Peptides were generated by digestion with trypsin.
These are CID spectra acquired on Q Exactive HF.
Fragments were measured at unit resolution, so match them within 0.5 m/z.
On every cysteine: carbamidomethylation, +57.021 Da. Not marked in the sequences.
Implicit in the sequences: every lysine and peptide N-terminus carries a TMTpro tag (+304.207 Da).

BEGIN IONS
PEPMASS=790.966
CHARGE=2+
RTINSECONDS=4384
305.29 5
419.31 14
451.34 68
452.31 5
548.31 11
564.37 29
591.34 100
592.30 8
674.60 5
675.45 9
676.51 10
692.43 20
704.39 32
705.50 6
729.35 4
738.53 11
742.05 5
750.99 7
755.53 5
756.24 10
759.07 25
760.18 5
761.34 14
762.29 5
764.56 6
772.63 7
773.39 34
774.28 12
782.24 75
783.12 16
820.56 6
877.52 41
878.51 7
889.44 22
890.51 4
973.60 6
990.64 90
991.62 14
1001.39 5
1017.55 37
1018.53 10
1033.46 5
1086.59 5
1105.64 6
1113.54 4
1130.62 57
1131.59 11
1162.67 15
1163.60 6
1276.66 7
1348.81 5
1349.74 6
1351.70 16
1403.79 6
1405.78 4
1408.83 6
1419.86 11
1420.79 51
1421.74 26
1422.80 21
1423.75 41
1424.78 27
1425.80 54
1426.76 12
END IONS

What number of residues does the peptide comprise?
Length: 9 residues.

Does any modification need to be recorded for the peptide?
Modifications to report: none.

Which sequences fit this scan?
NGDIGQQIK
Confidence in the match: 99%

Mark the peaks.
451.34 [y1] | 564.37 [y2] | 692.43 [y3] | 820.56 [y4] | 877.52 [y5] | 990.64 [y6] | 1105.64 [y7] | 1162.67 [y8] | 419.31 [b1] | 591.34 [b3] | 704.39 [b4] | 761.34 [b5] | 889.44 [b6] | 1017.55 [b7] | 1130.62 [b8] | 674.60 [y3-H2O] | 675.45 [y3-NH3] | 973.60 [y6-NH3] | 1113.54 [b8-NH3] | 782.24 [precursor-H2O++] | 452.31 [y1 M+1] | 592.30 [b3 M+1] | 705.50 [b4 M+1] | 762.29 [b5 M+1] | 878.51 [y5 M+1] | 890.51 [b6 M+1] | 991.62 [y6 M+1] | 1018.53 [b7 M+1] | 1131.59 [b8 M+1] | 1163.60 [y8 M+1]